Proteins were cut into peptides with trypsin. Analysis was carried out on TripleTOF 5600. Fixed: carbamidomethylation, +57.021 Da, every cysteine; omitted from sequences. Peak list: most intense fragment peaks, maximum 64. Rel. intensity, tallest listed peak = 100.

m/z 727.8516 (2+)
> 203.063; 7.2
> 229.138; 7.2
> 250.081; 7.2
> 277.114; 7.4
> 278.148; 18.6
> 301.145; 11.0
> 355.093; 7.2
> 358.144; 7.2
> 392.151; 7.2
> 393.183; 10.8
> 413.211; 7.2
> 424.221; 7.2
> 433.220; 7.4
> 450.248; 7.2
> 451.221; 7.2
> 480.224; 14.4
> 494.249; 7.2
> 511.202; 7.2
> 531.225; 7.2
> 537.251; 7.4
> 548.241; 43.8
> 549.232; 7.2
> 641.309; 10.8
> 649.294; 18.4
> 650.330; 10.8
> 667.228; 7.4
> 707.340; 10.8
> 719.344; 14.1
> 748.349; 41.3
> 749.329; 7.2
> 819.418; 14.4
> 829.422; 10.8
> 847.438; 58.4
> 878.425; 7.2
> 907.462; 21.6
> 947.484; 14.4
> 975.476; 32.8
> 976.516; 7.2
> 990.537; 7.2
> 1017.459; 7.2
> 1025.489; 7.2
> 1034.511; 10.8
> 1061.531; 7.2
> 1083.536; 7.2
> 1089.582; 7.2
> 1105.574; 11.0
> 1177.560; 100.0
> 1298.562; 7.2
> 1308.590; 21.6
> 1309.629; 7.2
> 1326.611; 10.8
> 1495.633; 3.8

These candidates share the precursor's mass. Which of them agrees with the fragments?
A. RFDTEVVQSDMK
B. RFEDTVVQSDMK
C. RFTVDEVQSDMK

Select B (RFEDTVVQSDMK). Counting the matched b and y ions gives 10 for A, 13 for B and 9 for C.

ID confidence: firm
Fragment assignments:
* 1177.560 = b10
* 847.438 = b7
* 548.241 = b4
* 748.349 = b6
* 975.476 = b8
* 907.462 = y8
* 1308.590 = b11
* 278.148 = y2
* 649.294 = b5
* 719.344 = precursor-NH3++
* 393.183 = y3
* 707.340 = y6
* 829.422 = b7-H2O
* 433.220 = b3
* 424.221 = b7++
* 531.225 = b4-NH3